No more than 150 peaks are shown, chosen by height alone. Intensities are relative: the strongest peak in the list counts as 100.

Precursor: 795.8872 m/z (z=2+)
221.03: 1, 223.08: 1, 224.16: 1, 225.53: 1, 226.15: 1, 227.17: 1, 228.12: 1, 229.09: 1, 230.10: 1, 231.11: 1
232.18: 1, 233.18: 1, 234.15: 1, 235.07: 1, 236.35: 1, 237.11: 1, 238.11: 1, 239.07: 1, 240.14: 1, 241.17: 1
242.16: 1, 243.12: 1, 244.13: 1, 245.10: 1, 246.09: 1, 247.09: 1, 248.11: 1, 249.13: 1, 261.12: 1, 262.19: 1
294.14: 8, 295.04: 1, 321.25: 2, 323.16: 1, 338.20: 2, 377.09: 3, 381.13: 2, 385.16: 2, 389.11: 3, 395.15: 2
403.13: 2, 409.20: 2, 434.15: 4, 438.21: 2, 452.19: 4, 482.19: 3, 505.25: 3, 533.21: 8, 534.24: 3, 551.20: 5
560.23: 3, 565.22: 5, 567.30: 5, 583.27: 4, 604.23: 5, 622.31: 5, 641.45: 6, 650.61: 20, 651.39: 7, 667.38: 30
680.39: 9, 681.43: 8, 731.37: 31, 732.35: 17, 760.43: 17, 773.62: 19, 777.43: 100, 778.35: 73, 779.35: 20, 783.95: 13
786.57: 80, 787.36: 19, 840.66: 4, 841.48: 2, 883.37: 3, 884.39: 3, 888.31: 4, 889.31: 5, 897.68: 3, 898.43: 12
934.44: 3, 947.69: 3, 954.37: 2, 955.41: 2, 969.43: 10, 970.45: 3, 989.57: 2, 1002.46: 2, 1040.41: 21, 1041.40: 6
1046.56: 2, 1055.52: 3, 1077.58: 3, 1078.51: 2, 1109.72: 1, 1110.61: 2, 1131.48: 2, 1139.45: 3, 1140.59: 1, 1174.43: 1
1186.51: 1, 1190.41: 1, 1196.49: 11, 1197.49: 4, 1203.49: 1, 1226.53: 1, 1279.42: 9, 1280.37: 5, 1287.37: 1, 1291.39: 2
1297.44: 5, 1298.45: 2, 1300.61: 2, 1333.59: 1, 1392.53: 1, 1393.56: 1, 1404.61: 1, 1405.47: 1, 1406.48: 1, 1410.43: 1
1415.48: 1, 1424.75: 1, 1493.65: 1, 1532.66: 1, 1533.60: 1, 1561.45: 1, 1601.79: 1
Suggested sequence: EQHGVAASC[Carbamidomethyl]LEDLR[Label:13C(6)]
Confidence: firm
Modified residues: carbamidomethylation on C9 and a heavy SILAC label on R14; Share of listed intensity explained: 38%; Bonds covered: 9 of 13; Precursor neutral mass: 1589.760 Da
Peaks accounted for: [(294.14, "y2 +LR[Label:13C(6)]"), (409.20, "y3 +D"), (898.43, "y7"), (969.43, "y8 +A"), (1040.41, "y9 +A"), (1139.45, "y10 +V"), (1196.49, "y11 +G"), (667.38, "y12 2+ +H"), (731.37, "y13 2+ +Q"), (395.15, "b3 +EQH"), (452.19, "b4 +G"), (551.20, "b5 +V"), (622.31, "b6 +A"), (1297.44, "b12"), (377.09, "b3-H2O"), (434.15, "b4-H2O"), (533.21, "b5-H2O"), (604.23, "b6-H2O"), (1279.42, "b12-H2O"), (786.57, "precursor-H2O 2+"), (970.45, "y8 13C"), (1041.40, "y9 13C"), (1140.59, "y10 13C"), (1197.49, "y11 13C"), (1298.45, "b12 13C")]

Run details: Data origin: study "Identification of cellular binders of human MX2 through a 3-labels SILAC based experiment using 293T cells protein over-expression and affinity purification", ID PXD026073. The sample analysed here came from Homo sapiens. Experimental condition: strain: 293T; material: cell lysate; extract: streptavidin affinity purification. The proteins underwent trypsin digestion. Measurements were performed with LTQ Orbitrap Velos as the instrument. MS2 resolution: low (0.5 m/z tolerance).